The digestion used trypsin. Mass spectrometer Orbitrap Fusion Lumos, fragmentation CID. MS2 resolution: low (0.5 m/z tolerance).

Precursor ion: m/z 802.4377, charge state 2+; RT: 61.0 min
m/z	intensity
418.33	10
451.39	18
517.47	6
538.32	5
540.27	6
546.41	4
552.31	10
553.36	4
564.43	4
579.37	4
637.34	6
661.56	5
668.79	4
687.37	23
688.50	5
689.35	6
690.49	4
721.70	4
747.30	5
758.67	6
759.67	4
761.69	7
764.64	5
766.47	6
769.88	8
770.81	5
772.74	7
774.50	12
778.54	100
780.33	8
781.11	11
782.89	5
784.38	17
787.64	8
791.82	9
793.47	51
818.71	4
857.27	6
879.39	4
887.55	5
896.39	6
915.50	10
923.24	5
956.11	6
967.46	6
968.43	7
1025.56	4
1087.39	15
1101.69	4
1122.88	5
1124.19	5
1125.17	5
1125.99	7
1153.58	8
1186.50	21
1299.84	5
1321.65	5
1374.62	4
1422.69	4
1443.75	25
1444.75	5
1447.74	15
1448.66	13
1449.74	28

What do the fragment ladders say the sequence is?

For precursor m/z 802.4377 and charge 2+: neutral mass 1602.861 Da.

y series | from C-terminus | start H2O + H+ (19.018):
y1 451.39: +432.37 = K(+304.21)
y2 579.37: +127.98 = Q
y? 1087.39: +508.02 = a gap, not read here
y? 1186.50: +99.11 = V
Subtract the last y ion from the whole peptide (MH+): 417.37 = L/I with the terminal +304.21

Stepping through the b ions from the N-terminus, beginning from a proton (1.007):
b1 418.33: +417.32 = L/I with the terminal +304.21
b2 517.47: +99.14 = V
b? 896.39: +378.92 = a gap, not read here
b? 1025.56: +129.17 = E
b? 1153.58: +128.02 = Q
Subtracting water and the last b ion from MH+: 432.28 = K(+304.21)

These steps get as far as (tmtpro)-LV{378.92}EQK(tmtpro), leaving the gaps open. Read L as L or I.

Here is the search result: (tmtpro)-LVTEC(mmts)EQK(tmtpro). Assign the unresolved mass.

TEC(mmts) accounts for the 378.92 gap (calc. 379.087).
Its calculated mass is 1602.861 Da, and the precursor gives 1602.861.

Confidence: almost certain
Ion assignments: b1+ (418.33), y1+ (451.39), b2+ (517.47), y2+ (579.37), p-H2O++ (793.47), b5+ (896.39), y5-H2O+ (968.43), b6+ (1025.56), y6+ (1087.39), b7+ (1153.58), y7+ (1186.50)